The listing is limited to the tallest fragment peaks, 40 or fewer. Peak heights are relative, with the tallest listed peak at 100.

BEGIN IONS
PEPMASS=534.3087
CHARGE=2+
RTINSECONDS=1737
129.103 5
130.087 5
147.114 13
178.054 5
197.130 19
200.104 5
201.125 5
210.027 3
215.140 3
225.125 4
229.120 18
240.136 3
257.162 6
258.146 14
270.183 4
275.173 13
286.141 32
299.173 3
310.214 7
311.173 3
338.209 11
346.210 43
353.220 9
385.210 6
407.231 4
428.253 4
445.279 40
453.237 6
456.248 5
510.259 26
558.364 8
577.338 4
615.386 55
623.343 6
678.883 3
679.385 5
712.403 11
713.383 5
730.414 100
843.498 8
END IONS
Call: [-17.0265]-QIIDGLVAQK
Confidence in the match: almost certain, 99%
Other possibilities: n/a
Modifications: cyclisation to pyroglutamate on the N-terminus
Calculated monoisotopic mass: 1066.6023 Da
Precursor error: +0.5 ppm
Protein match: peptidylprolyl isomerase (surA, Q1PW67)
Position in protein: 90-99
Taxon: Kuenenia stuttgartiensis
Precursor neutral mass: 1066.603 Da
Order not shown by the fragments: Q1-I2
Assignments: y1 at 147.11, y2 at 275.17, y3 at 346.21, y4 at 445.28, y5 at 558.36, y6 at 615.39, y7 at 730.41, y8 at 843.50, b2 at 225.13, b3 at 338.21, b4 at 453.24, b5 at 510.26, b6 at 623.34, y1-H2O at 129.10, y1-NH3 at 130.09, y2-H2O at 257.16, y2-NH3 at 258.15, y4-NH3 at 428.25, y7-H2O at 712.40, y7-NH3 at 713.38, a2 at 197.13, a3 at 310.21, internal-AQ at 200.10, internal-ID-CO at 201.13, internal-ID at 229.12, internal-GLV at 270.18, internal-IDG at 286.14, internal-VAQ at 299.17, internal-DGLV at 385.21

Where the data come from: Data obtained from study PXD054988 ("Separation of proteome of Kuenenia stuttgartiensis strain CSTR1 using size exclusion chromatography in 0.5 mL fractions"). Species sampled: Candidatus Kuenenia stuttgartensis. Sample conditions: run type: fraction series; strain: CSTR1; material: cell extract; extract: size exclusion fraction F17 (0.5 mL); fraction: F17. Protein digestion was performed with trypsin. Which instrument and fragmentation? Orbitrap Fusion and HCD.